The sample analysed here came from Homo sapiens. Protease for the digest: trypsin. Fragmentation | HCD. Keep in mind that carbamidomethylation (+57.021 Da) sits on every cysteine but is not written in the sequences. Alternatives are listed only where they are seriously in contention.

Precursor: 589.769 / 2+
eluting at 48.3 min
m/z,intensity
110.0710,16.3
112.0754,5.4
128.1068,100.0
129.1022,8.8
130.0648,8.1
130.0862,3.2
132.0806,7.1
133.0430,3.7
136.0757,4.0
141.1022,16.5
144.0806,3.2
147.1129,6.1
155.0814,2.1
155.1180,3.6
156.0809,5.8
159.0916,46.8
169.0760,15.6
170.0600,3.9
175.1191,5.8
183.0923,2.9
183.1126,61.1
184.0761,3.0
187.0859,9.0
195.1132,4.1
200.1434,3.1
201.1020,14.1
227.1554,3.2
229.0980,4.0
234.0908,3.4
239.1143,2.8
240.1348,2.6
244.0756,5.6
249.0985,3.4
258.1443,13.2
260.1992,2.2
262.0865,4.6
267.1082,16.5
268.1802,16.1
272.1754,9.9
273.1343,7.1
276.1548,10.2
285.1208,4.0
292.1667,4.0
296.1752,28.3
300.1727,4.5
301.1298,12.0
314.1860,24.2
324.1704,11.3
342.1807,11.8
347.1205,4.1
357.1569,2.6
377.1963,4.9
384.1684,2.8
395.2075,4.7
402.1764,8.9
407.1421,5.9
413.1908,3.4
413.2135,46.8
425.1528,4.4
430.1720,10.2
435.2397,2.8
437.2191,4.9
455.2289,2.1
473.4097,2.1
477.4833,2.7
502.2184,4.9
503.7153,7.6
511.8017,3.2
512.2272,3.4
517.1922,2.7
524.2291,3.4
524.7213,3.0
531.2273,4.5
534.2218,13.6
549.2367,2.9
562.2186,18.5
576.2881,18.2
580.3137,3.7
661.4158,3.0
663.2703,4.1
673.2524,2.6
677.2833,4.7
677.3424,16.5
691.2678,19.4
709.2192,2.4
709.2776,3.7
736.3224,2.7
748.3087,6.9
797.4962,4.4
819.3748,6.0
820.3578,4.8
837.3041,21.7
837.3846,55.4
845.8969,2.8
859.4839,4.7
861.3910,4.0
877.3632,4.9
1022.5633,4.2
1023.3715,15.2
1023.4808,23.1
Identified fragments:
147.11: y1
276.15: y2
413.21: y3
576.29: y4
512.23: y7++
342.18: b2
502.22: b3
129.10: y1-H2O
130.09: y1-NH3
258.14: y2-H2O
395.21: y3-H2O
503.72: y7-NH3++
324.17: b2-H2O
748.31: b5-H2O
128.11: a1
314.19: a2
384.17: int. TYH-H2O
402.18: int. TYH
407.14: int. CTY-H2O
425.15: int. CTY
430.17: int. YHE
110.07: imm. H
133.04: imm. C(cam)
136.08: imm. Y
159.09: imm. W
Likeliest peptide: [+42.0106]-LWCTYHEK
Estimated confidence: confident
Alternative assignments: none found
Mods: acetylation on the N-terminus
Calculated monoisotopic mass: 1177.5226 Da
Protein match: Aldo-keto reductase family 1 member B1 (AKR1B1, P15121)
Stretches of unproven order: none